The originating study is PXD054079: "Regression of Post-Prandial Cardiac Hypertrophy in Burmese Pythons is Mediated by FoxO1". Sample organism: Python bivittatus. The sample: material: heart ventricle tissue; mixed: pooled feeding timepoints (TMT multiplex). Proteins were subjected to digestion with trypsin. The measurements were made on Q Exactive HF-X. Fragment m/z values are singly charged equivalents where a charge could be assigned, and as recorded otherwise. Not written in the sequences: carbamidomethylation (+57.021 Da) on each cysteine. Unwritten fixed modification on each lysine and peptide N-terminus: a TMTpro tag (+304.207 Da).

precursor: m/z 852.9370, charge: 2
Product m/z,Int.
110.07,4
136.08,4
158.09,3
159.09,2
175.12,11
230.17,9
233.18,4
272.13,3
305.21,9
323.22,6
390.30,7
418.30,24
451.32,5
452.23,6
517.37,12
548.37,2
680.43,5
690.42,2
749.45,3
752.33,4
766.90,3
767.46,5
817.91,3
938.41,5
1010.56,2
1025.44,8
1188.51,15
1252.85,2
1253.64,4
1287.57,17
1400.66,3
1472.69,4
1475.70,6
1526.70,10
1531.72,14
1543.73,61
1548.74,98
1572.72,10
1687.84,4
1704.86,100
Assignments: {"y1": 175.12, "y3": 452.23, "y6": 752.33, "y7": 938.41, "y8": 1025.44, "y9": 1188.51, "y10": 1287.57, "b1": 418.30, "b2": 517.37, "b3": 680.43, "b4": 767.46, "b6": 1010.56, "b8": 1253.64, "y1-NH3": 158.09, "y2-NH3": 272.13, "b4-H2O": 749.45, "a1": 390.30, "precursor": 1704.86, "imm Y": 136.08, "imm W": 159.09, "intact tag": 305.21}
Peptide candidates:
- LVYSWGNEYNR 99%
Modified residues: only the fixed ones; Backbone bonds with an ion: 8 of 10; From protein: Cytochrome b-c1 complex subunit 8 (LOC103061502, A0A9F2NQI5); Species: Python bivittatus; Observed mass: 1703.859 Da; Termini: one end was not made by the enzyme; Order taken from the database: N7-E8, Y9-N10